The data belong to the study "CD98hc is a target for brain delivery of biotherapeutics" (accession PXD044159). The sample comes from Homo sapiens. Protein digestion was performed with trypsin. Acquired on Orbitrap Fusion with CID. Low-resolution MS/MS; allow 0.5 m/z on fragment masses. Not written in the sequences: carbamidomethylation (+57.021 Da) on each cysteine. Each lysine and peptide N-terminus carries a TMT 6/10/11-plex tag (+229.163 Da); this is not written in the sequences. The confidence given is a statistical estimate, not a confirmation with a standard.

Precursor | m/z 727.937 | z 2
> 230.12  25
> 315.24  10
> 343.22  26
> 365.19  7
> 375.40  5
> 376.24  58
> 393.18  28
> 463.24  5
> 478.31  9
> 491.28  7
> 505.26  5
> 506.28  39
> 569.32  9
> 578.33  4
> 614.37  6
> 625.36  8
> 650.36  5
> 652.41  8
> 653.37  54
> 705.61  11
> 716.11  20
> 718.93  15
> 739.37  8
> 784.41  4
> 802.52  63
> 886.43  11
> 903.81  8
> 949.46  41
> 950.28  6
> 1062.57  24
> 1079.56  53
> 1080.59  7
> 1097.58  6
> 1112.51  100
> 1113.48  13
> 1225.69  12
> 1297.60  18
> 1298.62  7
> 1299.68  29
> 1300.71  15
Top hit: YIFPTLDK
Reliability: 0.99
Elemental formula: C65[13C]8H113N11[15N]2O17 | Calculated mass: 1453.8586 Da | Intensity explained: 54% | Cleavages seen: 5 of 7 | Protein match: Rho guanine nucleotide exchange factor 2 (ARHGEF2, Q92974) | Position in protein: 510-517 | Neutral mass: 1453.859 Da | Residues the ladder does not order: P4-L6
Fragment matches: 376.24 (y1) | 491.28 (y2) | 802.52 (y5) | 949.46 (y6) | 1062.57 (y7) | 393.18 (b1) | 506.28 (b2) | 653.37 (b3) | 1079.56 (b7) | 784.41 (y5-H2O) | 365.19 (a1) | 478.31 (a2) | 625.36 (a3) | 718.93 (p-H2O^2+) | 950.28 (y6 13C) | 1080.59 (b7 13C)